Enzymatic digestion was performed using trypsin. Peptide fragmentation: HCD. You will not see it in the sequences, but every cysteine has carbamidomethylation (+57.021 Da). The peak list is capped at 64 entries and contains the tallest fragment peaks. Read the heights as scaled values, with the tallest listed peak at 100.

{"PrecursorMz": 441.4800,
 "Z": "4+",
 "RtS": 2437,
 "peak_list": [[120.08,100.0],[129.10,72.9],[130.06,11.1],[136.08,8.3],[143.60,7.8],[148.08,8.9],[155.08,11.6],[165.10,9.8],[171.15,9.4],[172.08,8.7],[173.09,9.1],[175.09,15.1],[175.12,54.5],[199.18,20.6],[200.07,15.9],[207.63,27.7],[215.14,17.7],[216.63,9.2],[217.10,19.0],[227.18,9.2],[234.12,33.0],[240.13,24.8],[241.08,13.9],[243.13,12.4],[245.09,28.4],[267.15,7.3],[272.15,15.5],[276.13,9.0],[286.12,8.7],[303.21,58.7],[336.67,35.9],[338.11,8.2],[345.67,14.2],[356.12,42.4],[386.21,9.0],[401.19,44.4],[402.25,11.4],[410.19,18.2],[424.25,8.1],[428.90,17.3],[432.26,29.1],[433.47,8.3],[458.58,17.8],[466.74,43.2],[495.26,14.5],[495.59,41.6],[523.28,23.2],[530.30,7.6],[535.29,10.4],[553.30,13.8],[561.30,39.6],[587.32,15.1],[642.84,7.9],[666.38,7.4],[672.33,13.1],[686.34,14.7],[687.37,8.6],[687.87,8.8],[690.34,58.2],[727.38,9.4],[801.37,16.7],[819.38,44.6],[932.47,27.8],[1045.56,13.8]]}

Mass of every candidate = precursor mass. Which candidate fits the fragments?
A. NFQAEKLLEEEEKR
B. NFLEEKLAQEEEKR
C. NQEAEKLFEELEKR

Answer: A (NFQAEKLLEEEEKR). Matched fragment ions of the b and y series: 16 for A, 7 for B and 4 for C.

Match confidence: high, 99%
Fragment ions: imm(F) = 120.08; y(2) = 303.21; y(5) = 690.34; y(1) = 175.12; y(6) = 819.38; y(6)-H2O(2+) = 401.19; y(7)(2+) = 466.74; y(4) = 561.30; y(5)-H2O(2+) = 336.67; a(2) = 234.12; y(3) = 432.26; b(2)-NH3 = 245.09; y(7) = 932.47; y(3)-H2O(2+) = 207.63; y(8)(2+) = 523.28; internal-LL-CO = 199.18; y(6)(2+) = 410.19; y(11)(3+) = 458.58; internal-LE-CO = 215.14; y(6)-H2O = 801.37; y(4)-H2O(2+) = 272.15; y(9)(2+) = 587.32; y(5)(2+) = 345.67; y(8) = 1045.56; y(5)-H2O = 672.33; internal-LE = 243.13; y(3)(2+) = 216.63; internal-LL = 227.18; internal-FQ = 276.13; y(11)(2+) 13C = 687.87; y(11)(2+) = 687.37; y(10)-H2O(2+) = 642.84; y(2)-NH3(2+) = 143.60